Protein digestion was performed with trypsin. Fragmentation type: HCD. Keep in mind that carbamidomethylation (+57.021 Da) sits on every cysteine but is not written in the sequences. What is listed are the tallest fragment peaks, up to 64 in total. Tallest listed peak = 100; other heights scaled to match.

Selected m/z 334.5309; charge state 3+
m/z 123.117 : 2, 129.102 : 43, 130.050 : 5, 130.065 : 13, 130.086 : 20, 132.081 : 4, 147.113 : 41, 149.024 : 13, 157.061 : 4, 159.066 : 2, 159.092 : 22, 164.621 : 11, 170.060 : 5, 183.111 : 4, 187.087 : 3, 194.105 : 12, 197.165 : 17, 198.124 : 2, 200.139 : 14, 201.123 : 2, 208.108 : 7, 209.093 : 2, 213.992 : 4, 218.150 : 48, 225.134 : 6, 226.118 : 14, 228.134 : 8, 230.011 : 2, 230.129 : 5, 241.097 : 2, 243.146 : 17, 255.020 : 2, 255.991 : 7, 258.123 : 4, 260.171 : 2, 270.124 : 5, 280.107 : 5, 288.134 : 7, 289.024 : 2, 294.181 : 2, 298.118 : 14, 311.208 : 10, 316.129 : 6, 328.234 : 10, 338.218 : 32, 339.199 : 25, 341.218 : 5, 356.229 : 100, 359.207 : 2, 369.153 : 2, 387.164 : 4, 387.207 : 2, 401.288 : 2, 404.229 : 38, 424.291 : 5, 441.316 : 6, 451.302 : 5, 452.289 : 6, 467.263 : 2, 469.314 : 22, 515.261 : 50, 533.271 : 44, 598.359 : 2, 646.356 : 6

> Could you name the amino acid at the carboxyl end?
K = lysine.

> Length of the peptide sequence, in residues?
It has 8 residues.

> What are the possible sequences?
KNILEWAK
Reliability: confident, 99%

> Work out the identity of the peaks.
129.102,y1-H2O
130.086,y1-NH3
147.113,y1
159.092,immonium W
194.105,y3-NH3++
200.139,y2-H2O
201.123,y2-NH3
218.150,y2
225.134,b2-H2O
226.118,b2-NH3
228.134,internal-NI
230.129,internal-WA-CO
243.146,b2
258.123,internal-WA
288.134,internal-EW-CO
298.118,internal-EW-H2O
316.129,internal-EW
328.234,a3
338.218,b3-H2O
339.199,b3-NH3
341.218,internal-NIL
356.229,b3
369.153,internal-EWA-H2O
387.164,internal-EWA
387.207,y3-NH3
404.229,y3
441.316,a4
451.302,b4-H2O
452.289,b4-NH3
469.314,b4
515.261,y4-H2O
533.271,y4
598.359,b5
646.356,y5

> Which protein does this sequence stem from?
RWD domain-containing protein 2B (RWDD2B, P57060), residues 204 to 211.

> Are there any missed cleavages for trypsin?
The number of missed sites is 1: after K1.

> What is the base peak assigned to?
Identity of m/z 356.229: b3 - the first 3 residues (KNI), charge 1+.